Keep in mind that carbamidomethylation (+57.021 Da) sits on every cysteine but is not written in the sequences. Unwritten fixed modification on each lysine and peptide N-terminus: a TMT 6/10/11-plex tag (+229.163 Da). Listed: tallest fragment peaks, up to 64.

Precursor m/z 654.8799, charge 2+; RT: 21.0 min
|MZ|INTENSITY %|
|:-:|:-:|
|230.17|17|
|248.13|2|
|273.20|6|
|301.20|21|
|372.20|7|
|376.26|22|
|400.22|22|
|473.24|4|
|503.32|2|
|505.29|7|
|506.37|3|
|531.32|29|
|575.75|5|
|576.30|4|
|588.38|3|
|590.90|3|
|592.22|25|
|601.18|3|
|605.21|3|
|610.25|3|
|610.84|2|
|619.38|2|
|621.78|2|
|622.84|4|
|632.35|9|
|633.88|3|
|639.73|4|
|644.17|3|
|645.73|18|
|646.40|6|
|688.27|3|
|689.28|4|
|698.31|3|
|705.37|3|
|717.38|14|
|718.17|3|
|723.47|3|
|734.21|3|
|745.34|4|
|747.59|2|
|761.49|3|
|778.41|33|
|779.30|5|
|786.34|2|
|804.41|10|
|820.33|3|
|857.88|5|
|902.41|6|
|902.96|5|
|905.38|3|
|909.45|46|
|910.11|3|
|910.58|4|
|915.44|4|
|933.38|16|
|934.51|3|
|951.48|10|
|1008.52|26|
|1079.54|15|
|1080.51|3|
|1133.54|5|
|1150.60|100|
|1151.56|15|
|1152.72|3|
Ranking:
* AVMWSEK: high
Modified residues: only the fixed ones | Elemental formula: C54[13C]8H99N11[15N]2O15S | Theoretical neutral mass: 1307.7313 Da | Share of listed intensity explained: 52% | Bonds covered: 6 of 6 | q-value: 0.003 | Precursor neutral mass: 1307.745 Da | Specificity: one end was not made by the enzyme
Assignments: 273.20 [a_1], 301.20 [b_1], 372.20 [a_2], 376.26 [y_1], 400.22 [b_2], 503.32 [a_3], 505.29 [y_2], 506.37 [y_2 M+1], 531.32 [b_3], 592.22 [y_3], 645.73 [prec-18(2+)], 717.38 [b_4], 778.41 [y_4], 779.30 [y_4 M+1], 786.34 [b_5-18], 804.41 [b_5], 909.45 [y_5], 915.44 [b_6-18], 933.38 [b_6], 934.51 [b_6 M+1], 1008.52 [y_6]

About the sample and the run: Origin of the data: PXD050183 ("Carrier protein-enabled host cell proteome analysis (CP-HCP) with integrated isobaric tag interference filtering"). organism=Escherichia coli. Conditions of this sample: strain: DH5-alpha; material: cell lysate digest; medium: LB broth. Proteins were cut into peptides with trypsin. Measured on Orbitrap Fusion (CID). MS2 resolution: low (0.5 m/z tolerance).